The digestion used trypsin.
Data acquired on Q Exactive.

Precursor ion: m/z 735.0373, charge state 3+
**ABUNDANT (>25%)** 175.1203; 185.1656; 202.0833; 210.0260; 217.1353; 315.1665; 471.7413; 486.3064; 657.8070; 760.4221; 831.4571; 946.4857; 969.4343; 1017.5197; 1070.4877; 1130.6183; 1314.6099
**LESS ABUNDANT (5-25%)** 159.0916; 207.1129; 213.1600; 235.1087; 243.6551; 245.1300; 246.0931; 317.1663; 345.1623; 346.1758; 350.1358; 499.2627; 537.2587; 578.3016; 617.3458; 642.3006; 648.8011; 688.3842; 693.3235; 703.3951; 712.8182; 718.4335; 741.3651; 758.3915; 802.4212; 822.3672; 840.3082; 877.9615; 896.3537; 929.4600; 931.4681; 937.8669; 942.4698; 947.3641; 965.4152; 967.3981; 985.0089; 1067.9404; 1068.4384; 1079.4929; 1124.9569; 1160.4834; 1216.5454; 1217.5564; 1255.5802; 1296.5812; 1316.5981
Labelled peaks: 175.1203 (y1), 207.1129 (a2), 235.1087 (b2), 246.0931 (int. GGM), 350.1358 (b3), 471.7413 (b8²⁺), 537.2587 (b9²⁺), 703.3951 (y6), 760.4221 (y7), 831.4571 (y8), 877.9615 (y16²⁺), 929.4600 (y9-NH3), 942.4698 (b8), 946.4857 (y9), 985.0089 (y18²⁺), 1017.5197 (y10), 1130.6183 (y11)
Best hit: YADVKLDHMLADAGGMQLVR [99%]
PTMs: none | Calculated monoisotopic mass: 2202.0925 Da | Precursor mass error: -1.1 ppm | Matched intensity: 26% | Backbone bonds with an ion: 11 of 19 | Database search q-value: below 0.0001 | Residues the ladder does not order: Y1-A2, K5-H8, G15-V19